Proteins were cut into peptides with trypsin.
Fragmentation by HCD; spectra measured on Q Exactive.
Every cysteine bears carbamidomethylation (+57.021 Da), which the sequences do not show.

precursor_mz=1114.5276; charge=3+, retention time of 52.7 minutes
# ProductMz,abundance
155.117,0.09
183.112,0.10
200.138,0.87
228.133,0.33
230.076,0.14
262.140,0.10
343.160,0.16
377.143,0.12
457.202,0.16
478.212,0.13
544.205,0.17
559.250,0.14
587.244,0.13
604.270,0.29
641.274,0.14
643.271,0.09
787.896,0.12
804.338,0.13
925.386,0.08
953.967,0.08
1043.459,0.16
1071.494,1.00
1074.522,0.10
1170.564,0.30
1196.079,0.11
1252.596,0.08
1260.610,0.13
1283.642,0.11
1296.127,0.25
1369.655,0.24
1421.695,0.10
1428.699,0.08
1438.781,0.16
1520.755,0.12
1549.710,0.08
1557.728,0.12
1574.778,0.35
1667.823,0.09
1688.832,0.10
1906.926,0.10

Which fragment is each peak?
262.140 = y2 | 478.212 = y4 | 641.274 = y5 | 804.338 = y6 | 1071.494 = y9 | 1170.564 = y10 | 1283.642 = y11 | 1574.778 = y14 | 787.896 = y14++ | 1688.832 = y15 | 1906.926 = y17 | 953.967 = y17++ | 1196.079 = y21++ | 1260.610 = y22++ | 1296.127 = y23++ | 1369.655 = y24++ | 1557.728 = y27++ | 228.133 = b2 | 343.160 = b3 | 457.202 = b4 | 604.270 = b5 | 587.244 = b5-NH3 | 200.138 = a2 | 230.076 = internal DN | 377.143 = internal DNF

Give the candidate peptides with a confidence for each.
NIDNFFAENEQLAFNPGHIVPGLYYSEDK, firm, 99%

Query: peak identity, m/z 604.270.
The signal at m/z 604.270 is annotated b5: the first 5 residues (NIDNF), charge 1+.